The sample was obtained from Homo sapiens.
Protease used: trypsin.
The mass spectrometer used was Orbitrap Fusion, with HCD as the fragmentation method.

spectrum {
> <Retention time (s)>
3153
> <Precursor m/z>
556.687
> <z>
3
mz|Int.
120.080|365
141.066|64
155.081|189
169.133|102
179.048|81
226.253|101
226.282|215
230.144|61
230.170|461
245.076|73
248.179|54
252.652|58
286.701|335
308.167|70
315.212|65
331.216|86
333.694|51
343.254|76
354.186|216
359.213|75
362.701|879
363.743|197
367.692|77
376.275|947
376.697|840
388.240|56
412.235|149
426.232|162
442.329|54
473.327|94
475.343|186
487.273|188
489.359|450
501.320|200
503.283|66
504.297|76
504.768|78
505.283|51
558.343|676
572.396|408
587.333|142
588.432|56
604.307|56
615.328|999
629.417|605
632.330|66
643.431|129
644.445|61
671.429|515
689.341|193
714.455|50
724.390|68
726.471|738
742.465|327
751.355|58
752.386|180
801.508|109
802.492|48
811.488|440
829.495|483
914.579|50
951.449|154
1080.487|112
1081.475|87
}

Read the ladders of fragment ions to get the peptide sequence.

The 3+ precursor ion, m/z 556.687, has neutral mass 1667.039 Da.

y ladder from the C-terminus, baseline water + proton = 19.018:
y1 376.275: +357.257 = K(+229.16)
y2 475.343: +99.068 = V
y3 572.396: +97.053 = P
y4 629.417: +57.021 = G
y5 726.471: +97.054 = P
From: last y ion; to: whole peptide (MH+); difference: 941.58 = residues not identified by this step

Stepping through the b ions from the N-terminus, beginning from a proton (1.007):
b1 331.216: +330.209 = T with the terminal +229.16
b2 388.240: +57.024 = G
b3 501.320: +113.080 = L/I
b4 558.343: +57.023 = G
b5 671.429: +113.086 = L/I
b6 742.465: +71.036 = A
b7 829.495: +87.030 = S

Joining the ladders at b 829.495 and y 726.471: 113.09 = L/I

With a calculated mass of 1667.039 Da, (+229.16)-TGLGLASLPGPVK(+229.16) is the matched peptide. The mass differences alone cannot distinguish L from I.

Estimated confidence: secure
Annotation: PG internal at 155.08; cleaved tag at 230.17; y3++ at 286.70; y4++ at 315.21; b1 at 331.22; y1 at 376.28; b2 at 388.24; a3 at 473.33; y2 at 475.34; b3 at 501.32; b4 at 558.34; y3 at 572.40; y4 at 629.42; a5 at 643.43; b5 at 671.43; y5 at 726.47; b6 at 742.47; b7-H2O at 811.49; b7 at 829.50